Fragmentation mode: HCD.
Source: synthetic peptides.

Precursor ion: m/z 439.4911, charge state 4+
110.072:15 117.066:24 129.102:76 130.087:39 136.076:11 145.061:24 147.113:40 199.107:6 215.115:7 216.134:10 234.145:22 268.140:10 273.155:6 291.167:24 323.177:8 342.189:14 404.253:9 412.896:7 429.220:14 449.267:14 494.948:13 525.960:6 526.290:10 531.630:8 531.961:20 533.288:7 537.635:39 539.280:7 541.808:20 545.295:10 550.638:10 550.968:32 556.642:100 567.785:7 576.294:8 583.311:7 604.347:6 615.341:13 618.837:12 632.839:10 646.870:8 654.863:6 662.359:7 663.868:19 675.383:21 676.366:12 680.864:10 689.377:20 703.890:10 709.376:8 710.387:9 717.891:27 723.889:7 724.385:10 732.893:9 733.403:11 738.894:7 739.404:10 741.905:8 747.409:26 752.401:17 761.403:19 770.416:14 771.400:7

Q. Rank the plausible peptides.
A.
1. SGQRPFGQHRSLLGSK (99%)

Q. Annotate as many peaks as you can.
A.
110.072,Imm-H
117.066,a2
129.102,y1-H2O
130.087,y1-NH3
145.061,b2
147.113,y1
215.115,b4(2+)
216.134,y2-H2O
234.145,y2
273.155,y3-H2O
291.167,y3
342.189,internal GQR
404.253,y4
429.220,b4
449.267,y8(2+)
494.948,y13(3+)
537.635,y14(3+)
541.808,y10(2+)
556.642,y15(3+)
567.785,b10-NH3(2+)
576.294,b10(2+)
615.341,y11(2+)
654.863,y12-H2O(2+)
663.868,y12(2+)
723.889,b13-H2O(2+)
724.385,b13-NH3(2+)
732.893,b13(2+)
733.403,y13-NH3(2+)
752.401,b14-H2O(2+)
761.403,b14(2+)

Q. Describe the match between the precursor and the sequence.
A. Against the calculated m/z of 439.4907, the error is +1.0 ppm.